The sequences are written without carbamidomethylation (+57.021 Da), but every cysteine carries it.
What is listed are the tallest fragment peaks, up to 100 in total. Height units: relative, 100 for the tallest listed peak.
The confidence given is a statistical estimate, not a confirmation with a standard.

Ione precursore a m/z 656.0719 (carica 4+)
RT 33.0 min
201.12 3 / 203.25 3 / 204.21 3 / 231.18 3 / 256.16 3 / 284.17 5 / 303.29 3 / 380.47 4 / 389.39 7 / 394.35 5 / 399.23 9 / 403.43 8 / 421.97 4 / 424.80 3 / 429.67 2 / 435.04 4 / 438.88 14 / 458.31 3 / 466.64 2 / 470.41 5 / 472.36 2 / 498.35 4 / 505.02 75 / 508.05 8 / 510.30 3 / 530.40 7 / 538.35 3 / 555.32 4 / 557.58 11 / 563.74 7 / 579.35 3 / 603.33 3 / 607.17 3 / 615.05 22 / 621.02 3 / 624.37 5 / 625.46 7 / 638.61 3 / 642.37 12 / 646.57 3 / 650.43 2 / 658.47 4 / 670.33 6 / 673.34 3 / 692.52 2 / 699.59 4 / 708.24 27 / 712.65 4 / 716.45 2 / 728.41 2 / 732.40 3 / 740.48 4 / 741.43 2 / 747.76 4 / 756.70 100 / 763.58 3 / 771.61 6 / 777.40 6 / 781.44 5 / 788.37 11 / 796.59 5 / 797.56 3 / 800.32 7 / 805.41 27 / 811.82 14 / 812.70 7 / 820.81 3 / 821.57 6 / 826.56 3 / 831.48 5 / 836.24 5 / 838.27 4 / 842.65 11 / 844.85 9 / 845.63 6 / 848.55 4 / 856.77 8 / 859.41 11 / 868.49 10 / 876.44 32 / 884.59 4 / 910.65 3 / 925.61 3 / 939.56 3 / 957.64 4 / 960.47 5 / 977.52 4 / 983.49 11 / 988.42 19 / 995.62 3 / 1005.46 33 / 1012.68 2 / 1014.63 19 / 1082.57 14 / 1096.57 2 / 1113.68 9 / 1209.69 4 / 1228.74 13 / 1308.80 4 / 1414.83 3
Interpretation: no confident match
Precursor neutral mass: 2620.258 Da

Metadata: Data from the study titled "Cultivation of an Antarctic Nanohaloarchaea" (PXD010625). Proteins were digested with trypsin. Instrument = Orbitrap Fusion Lumos. Fragment m/z values are accurate only to about 0.5.